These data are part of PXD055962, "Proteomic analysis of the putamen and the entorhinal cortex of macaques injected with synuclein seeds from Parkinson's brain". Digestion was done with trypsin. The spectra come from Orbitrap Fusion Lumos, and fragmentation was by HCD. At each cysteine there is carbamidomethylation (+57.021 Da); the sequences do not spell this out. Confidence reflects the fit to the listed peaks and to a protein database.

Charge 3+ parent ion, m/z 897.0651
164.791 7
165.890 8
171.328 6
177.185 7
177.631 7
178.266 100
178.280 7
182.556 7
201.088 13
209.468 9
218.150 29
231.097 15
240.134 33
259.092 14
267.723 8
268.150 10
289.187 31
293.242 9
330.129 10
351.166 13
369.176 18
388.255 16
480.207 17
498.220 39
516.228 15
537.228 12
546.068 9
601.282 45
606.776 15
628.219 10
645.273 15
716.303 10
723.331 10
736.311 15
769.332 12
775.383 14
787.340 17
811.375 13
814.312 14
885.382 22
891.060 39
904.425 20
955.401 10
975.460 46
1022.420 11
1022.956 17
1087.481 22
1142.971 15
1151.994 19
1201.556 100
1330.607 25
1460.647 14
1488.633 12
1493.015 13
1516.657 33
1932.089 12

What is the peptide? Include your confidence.
1) EEKEEAAEEKGEEPEAEEEEVAAK, secure

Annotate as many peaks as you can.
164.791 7 n/a
165.890 8 n/a
171.328 6 n/a
177.185 7 n/a
177.631 7 n/a
178.266 100 n/a
178.280 7 n/a
182.556 7 n/a
201.088 13 internal EA
209.468 9 n/a
218.150 29 y2
231.097 15 a2
240.134 33 n/a
259.092 14 b2
267.723 8 n/a
268.150 10 n/a
289.187 31 y3
293.242 9 n/a
330.129 10 internal EEA
351.166 13 n/a
369.176 18 b3-H2O
388.255 16 y4
480.207 17 n/a
498.220 39 b4-H2O
516.228 15 b4
537.228 12 n/a
546.068 9 n/a
601.282 45 y11²⁺
606.776 15 b11-H2O²⁺
628.219 10 n/a
645.273 15 b5
716.303 10 b6
723.331 10 n/a
736.311 15 b13-NH3²⁺
769.332 12 b7-H2O
775.383 14 y7
787.340 17 b7
811.375 13 n/a
814.312 14 n/a
885.382 22 n/a
891.060 39 parent-H2O³⁺
904.425 20 y8
955.401 10 n/a
975.460 46 y9
1022.420 11 b18²⁺
1022.956 17 y19²⁺
1087.481 22 y20²⁺
1142.971 15 n/a
1151.994 19 y21²⁺
1201.556 100 y11
1330.607 25 y12
1460.647 14 n/a
1488.633 12 b13
1493.015 13 n/a
1516.657 33 y14
1932.089 12 n/a

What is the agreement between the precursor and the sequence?
Calculated m/z 897.0664 implies an error of -1.5 ppm.

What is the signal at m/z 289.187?
What appears at m/z 289.187 is y3, namely the last 3 residues (AAK), charge 1+.